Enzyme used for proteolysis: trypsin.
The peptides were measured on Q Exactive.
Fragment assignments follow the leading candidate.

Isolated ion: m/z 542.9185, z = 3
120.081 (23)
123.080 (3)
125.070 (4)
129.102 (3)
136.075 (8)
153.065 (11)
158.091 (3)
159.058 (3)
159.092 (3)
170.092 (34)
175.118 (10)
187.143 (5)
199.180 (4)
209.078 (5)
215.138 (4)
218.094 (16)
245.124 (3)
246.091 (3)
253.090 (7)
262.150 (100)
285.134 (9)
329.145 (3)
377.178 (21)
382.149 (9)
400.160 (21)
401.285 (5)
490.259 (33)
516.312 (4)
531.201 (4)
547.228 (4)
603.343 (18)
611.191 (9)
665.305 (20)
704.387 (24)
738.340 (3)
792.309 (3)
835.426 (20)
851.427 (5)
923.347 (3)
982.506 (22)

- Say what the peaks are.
  m/z 120.081: F immonium
m/z 158.091: y1-17
m/z 175.118: y1
m/z 187.143: int TL-28
m/z 215.138: int TL
m/z 218.094: a2
m/z 245.124: y2-17
m/z 246.091: b2
m/z 253.090: int DH
m/z 262.150: y2
m/z 285.134: int HF
m/z 377.178: y3
m/z 400.160: int FDH
m/z 490.259: y4
m/z 531.201: int MFDH
m/z 547.228: int FDHF
m/z 603.343: y5
m/z 704.387: y6
m/z 792.309: b6
m/z 835.426: y7
m/z 923.347: b7
m/z 982.506: y8

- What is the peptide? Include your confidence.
  NMFDHFMTLLDSR [near certain, 99%]

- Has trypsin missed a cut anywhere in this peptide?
  No missed sites.

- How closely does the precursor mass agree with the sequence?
  Against the calculated m/z of 542.9183, the error is +0.4 ppm.

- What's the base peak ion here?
  The peak at m/z 262.150 comes from y2, that is, the last 2 residues (SR), charge 1+.

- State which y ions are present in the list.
  y1, y2, y3, y4, y5, y6, y7 and y8.